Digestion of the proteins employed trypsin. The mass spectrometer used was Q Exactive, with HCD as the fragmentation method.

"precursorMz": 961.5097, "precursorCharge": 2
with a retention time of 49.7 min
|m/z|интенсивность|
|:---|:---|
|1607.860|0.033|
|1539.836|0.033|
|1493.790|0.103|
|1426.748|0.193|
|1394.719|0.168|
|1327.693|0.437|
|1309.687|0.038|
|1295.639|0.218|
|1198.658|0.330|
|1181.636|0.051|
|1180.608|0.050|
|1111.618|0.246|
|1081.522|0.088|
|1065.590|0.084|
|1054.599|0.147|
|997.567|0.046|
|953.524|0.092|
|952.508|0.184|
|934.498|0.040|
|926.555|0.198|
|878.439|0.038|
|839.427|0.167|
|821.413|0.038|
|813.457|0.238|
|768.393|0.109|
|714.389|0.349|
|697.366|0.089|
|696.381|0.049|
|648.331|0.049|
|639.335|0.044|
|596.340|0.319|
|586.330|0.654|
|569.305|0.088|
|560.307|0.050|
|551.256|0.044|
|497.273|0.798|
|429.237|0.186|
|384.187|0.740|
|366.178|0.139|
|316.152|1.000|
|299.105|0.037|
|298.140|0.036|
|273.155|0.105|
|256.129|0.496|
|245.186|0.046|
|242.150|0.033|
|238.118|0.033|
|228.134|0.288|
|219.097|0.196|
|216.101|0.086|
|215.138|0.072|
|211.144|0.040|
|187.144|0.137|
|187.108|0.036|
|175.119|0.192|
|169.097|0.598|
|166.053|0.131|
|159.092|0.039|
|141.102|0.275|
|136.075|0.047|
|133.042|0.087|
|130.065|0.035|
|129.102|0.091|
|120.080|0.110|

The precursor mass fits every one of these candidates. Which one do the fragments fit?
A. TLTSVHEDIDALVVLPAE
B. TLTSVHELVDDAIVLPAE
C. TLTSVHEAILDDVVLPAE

Final answer: C, TLTSVHEAILDDVVLPAE. Matched b and y ions by option: 10 for A, 8 for B and 14 for C.

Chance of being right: 0.99
Peaks accounted for: 219.10 is y2 | 316.15 is y3 | 429.24 is y4 | 215.14 is b2 | 639.34 is b6 | 768.39 is b7 | 839.43 is b8 | 952.51 is b9 | 1065.59 is b10 | 1180.61 is b11 | 1295.64 is b12 | 648.33 is b12(2+) | 1394.72 is b13 | 1493.79 is b14 | 298.14 is y3-H2O | 821.41 is b8-H2O | 934.50 is b9-H2O | 187.14 is a2 | 366.18 is internal VHE